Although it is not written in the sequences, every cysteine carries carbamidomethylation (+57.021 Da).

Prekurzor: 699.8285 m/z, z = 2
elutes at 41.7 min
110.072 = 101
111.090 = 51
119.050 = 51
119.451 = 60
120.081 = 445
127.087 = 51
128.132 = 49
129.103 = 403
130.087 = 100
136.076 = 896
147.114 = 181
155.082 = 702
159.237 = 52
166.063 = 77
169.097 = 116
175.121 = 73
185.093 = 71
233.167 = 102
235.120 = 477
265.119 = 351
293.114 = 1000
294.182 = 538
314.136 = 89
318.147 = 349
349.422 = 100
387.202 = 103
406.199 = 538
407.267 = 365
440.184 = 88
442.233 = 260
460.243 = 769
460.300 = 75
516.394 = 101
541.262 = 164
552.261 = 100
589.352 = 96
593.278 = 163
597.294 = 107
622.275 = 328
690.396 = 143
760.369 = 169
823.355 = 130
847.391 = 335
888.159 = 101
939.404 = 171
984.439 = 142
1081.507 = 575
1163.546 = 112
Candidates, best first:
* PGYPHSYHPSEK [0.99]
PTMs: none
Molecular formula: C64H87N17O19
Calculated monoisotopic mass: 1397.6364 Da
Mass error: +4.3 ppm
Protein: Neuropilin-1 (NRP1, O14786)
Taxon: Homo sapiens
Precursor neutral mass: 1397.642 Da
Stretches of unproven order: P1-G2, P9-E11
Ions assigned: 136.076 (imm Y); 460.243 (y4); 155.082 (b2); 1081.507 (y9); 235.120 (PH internal); 129.103 (y1-H2O); 318.147 (b3); 847.391 (y7); 622.275 (PHSYH internal); 442.233 (y4-H2O); 147.114 (y1); 939.404 (b8); 760.369 (y6); 541.262 (y9^2); 984.439 (y8); 597.294 (y5); 110.072 (imm H); 130.087 (y1-NH3); 552.261 (b5); 314.136 (PSE internal); 185.093 (PS internal); 127.087 (a2)

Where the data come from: The sample was sourced from Homo sapiens. Fragmentation was done with HCD.